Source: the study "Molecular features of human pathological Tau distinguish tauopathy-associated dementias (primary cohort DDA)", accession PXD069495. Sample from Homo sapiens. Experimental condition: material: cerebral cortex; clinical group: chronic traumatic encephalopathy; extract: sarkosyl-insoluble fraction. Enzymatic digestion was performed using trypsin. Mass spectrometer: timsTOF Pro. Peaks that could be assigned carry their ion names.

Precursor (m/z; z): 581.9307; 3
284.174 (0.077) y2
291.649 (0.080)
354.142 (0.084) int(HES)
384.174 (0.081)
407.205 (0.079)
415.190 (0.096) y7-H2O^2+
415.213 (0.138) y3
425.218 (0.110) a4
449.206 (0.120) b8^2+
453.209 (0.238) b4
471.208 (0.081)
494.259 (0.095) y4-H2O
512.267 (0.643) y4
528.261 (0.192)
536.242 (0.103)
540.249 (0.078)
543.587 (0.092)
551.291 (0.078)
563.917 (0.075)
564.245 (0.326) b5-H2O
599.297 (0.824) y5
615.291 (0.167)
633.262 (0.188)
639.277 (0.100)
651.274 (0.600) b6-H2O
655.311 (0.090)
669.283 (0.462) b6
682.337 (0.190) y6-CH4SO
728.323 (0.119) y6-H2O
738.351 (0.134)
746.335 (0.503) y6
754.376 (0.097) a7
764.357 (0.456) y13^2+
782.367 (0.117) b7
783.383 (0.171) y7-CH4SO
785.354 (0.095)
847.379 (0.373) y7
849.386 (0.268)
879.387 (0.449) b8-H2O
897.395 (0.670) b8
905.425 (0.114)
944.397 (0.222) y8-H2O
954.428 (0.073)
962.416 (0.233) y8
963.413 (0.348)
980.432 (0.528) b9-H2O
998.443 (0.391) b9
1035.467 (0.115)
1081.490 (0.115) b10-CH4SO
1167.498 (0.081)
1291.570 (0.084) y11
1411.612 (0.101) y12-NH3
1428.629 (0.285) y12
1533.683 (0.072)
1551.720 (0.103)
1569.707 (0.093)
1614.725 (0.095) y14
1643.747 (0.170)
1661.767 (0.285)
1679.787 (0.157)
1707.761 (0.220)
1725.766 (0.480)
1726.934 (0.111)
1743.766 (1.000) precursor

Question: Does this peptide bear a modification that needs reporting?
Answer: Yes, record oxidation on M10.

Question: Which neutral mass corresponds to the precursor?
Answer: 1742.770 Da [(m/z − 1.00728) × 3].

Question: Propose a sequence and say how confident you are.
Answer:
  ESVHESIDTM[Oxidation]SPMHK (confidence 85%)
  ESVHESIDTMSPM[Oxidation]HK (confidence 10%)
The site of the modification is ambiguous.

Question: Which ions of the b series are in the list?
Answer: b4, b6, b7, b8 and b9.